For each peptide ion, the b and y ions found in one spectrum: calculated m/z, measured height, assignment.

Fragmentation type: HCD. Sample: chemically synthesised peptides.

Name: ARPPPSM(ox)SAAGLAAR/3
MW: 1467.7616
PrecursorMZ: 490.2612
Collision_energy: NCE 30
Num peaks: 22
175.119 72 y1
211.629 51 b4(2+)
228.146 371 b2
246.156 51 y2
317.193 134 y3
325.198 134 b3
377.189 93 b7(2+)
420.705 196 b8(2+)
430.277 93 y4
456.224 144 b9(2+)
487.299 773 y5
491.742 82 b10(2+)
558.336 999 y6
572.793 93 y12(2+)
606.336 227 b6
612.314 62 b13(2+)
621.319 216 y13(2+)
629.373 278 y7
716.405 484 y8
753.371 72 b7
840.403 93 b8
911.440 51 b9

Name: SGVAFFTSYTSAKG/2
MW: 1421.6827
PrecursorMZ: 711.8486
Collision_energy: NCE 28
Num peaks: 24
145.061 60 b2
204.134 120 y2
244.129 999 b3
275.171 50 y3
315.166 539 b4
362.203 140 y4
462.235 290 b5
463.251 180 y5
481.235 20 y9(2+)
554.769 30 y10(2+)
590.288 20 y11(2+)
609.303 80 b6
626.314 130 y6
639.822 20 y12(2+)
674.333 20 b13(2+)
710.351 30 b7
713.346 290 y7
797.383 10 b8
814.394 659 y8
961.463 949 y9
1061.494 20 b10
1108.531 789 y10
1179.568 599 y11
1278.636 10 y12

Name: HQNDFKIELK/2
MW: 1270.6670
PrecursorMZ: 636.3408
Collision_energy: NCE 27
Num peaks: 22
147.113 330 y1
260.197 719 y2
266.125 829 b2
380.168 70 b3
385.683 20 b6(2+)
389.239 290 y3
442.225 130 b7(2+)
495.195 330 b4
502.324 210 y4
506.746 360 b8(2+)
563.288 460 b9(2+)
567.811 539 y9(2+)
630.419 100 y5
642.263 300 b5
770.358 180 b6
777.487 290 y6
883.442 190 b7
892.514 130 y7
1006.557 999 y8
1012.485 569 b8
1125.569 260 b9
1134.615 440 y9

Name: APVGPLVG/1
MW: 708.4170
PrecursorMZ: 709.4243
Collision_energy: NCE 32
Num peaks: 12
169.097 330 b2
175.108 70 y2
268.166 999 b3
288.192 60 y3
325.187 390 b4
385.245 679 y4
422.240 100 b5
442.266 470 y5
535.324 699 b6
541.334 40 y6
634.392 929 b7
638.387 360 y7

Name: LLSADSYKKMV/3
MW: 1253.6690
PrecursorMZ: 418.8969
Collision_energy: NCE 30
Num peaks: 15
118.086 150 y1
227.175 150 b2
249.127 140 y2
377.222 170 y3
378.210 150 y6(2+)
435.723 260 y7(2+)
471.242 280 y8(2+)
505.317 120 y4
514.758 999 y9(2+)
571.300 270 y10(2+)
668.380 50 y5
755.412 140 y6
870.439 220 y7
941.476 90 y8
1028.508 90 y9

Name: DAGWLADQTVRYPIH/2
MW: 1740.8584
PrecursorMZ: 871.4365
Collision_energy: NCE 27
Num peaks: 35
156.077 999 y1
187.071 40 b2
244.093 50 b3
269.161 40 y2
366.214 390 y3
430.172 430 b4
507.280 30 y8(2+)
529.277 190 y4
543.256 240 b5
564.793 20 y9(2+)
600.312 90 y10(2+)
607.302 60 b11(2+)
614.293 100 b6
656.854 230 y11(2+)
685.378 250 y5
688.833 30 b12(2+)
729.320 60 b7
737.360 40 b13(2+)
749.894 110 y12(2+)
778.404 230 y13(2+)
784.446 130 y6
793.902 20 b14(2+)
813.923 200 y14(2+)
857.379 30 b8
885.494 180 y7
958.427 30 b9
1013.553 260 y8
1057.495 10 b10
1128.580 390 y9
1199.617 669 y10
1213.596 180 b11
1312.701 330 y11
1376.659 220 b12
1498.780 10 y12
1586.796 360 b14

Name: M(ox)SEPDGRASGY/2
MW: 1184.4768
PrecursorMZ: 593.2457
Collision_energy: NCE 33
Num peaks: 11
182.081 50 y1
235.075 360 b2
239.103 40 y2
364.117 270 b3
411.691 180 y8(2+)
610.294 240 y6
725.321 80 y7
822.374 999 y8
951.417 110 y9
1004.410 10 b10
1038.449 80 y10

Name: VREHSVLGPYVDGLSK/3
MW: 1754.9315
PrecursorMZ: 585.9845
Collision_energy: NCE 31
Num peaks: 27
147.113 90 y1
234.145 160 y2
261.643 200 b4(2+)
305.159 999 b5(2+)
347.229 20 y3
354.693 539 b6(2+)
385.219 20 b3
404.250 280 y4
411.235 210 b7(2+)
439.735 789 y8(2+)
468.245 120 y9(2+)
488.272 60 b9(2+)
519.277 350 y5
522.278 280 b4
524.787 20 y10(2+)
569.804 60 b10(2+)
609.310 500 b5
618.346 450 y6
676.852 20 b12(2+)
705.362 70 b13(2+)
708.379 659 b6
781.409 410 y7
821.463 340 b7
878.484 909 b8
935.483 949 y9
1048.567 350 y10
1147.636 20 y11

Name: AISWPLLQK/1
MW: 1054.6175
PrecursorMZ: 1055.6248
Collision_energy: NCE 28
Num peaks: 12
147.113 20 y1
272.160 40 b3
275.171 50 y2
388.255 140 y3
458.240 40 b4
555.293 70 b5
598.392 999 y5
668.377 120 b6
781.461 60 b7
784.472 140 y6
871.504 190 y7
909.519 50 b8

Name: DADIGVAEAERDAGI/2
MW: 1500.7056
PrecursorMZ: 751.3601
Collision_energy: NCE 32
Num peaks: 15
187.071 250 b2
302.098 869 b3
415.182 70 b4
472.204 250 b5
531.289 120 y5
571.272 90 b6
642.309 50 b7
660.331 100 y6
731.368 310 y7
860.411 360 y8
931.448 999 y9
1030.516 220 y10
1087.538 929 y11
1200.622 50 y12
1315.649 30 y13